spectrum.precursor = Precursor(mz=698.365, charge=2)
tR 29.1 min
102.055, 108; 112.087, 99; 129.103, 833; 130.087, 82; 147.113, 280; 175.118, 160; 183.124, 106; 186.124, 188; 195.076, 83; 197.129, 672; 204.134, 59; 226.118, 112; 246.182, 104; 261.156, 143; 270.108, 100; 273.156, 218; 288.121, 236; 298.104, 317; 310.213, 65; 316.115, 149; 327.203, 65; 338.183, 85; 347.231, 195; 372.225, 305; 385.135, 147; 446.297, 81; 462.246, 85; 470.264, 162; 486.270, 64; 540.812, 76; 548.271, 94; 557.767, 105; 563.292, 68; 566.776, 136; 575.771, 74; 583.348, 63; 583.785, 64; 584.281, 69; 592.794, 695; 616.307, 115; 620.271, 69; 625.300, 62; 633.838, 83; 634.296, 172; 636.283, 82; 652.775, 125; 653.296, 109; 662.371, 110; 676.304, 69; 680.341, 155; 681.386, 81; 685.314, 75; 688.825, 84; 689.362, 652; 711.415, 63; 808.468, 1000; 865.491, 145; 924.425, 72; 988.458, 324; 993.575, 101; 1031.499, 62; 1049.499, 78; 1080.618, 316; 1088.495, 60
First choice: EE[Carbamidomethyl]SGKPGAHVTVK (weak, 60%); alternatively E[Carbamidomethyl]ESGKPGAHVTVK (very weak, 10%); alternatively [Carbamidomethyl]-EESGKPGAHVTVK (very weak, 5%); alternatively anything else (very weak, 25%)
These differ only in where the modification sits.
Observed mass: 1394.715 Da
Ions assigned under the best match: 147.113 y(1) +K; 246.182 y(2) +V; 347.231 y(3) +T; 446.297 y(4) +V; 583.348 y(5) +H; 711.415 y(7) +GA; 808.468 y(8) +P; 993.575 y(10) +GK; 1080.618 y(11) +S; 540.812 y(11)^2+; 633.838 y(12)^2+ +E[Carbamidomethyl]; 316.115 b(2) +EE[Carbamidomethyl]; 685.314 b(6); 1049.499 b(10); 575.771 b(11)^2+ +T; 129.103 y(1)-H2O; 130.087 y(1)-NH3; 298.104 b(2)-H2O; 385.135 b(3)-H2O; 1031.499 b(10)-H2O; 566.776 b(11)-H2O^2+; 616.307 b(12)-H2O^2+; 102.055 a(1); 288.121 a(2); 689.362 precursor-H2O^2+; 186.124 int. GK; 226.118 int. PGA; 273.156 int. SGK; 338.183 int. HVT; 462.246 int. PGAHV; 563.292 int. PGAHVT

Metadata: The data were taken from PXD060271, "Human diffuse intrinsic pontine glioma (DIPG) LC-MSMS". The sample was sourced from Homo sapiens. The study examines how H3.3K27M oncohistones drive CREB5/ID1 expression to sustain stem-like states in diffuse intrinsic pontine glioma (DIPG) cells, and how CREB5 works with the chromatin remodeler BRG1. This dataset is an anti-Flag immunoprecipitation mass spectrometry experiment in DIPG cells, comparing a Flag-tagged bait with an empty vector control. Proteolysis was carried out with trypsin. Setup: Q Exactive HF, HCD.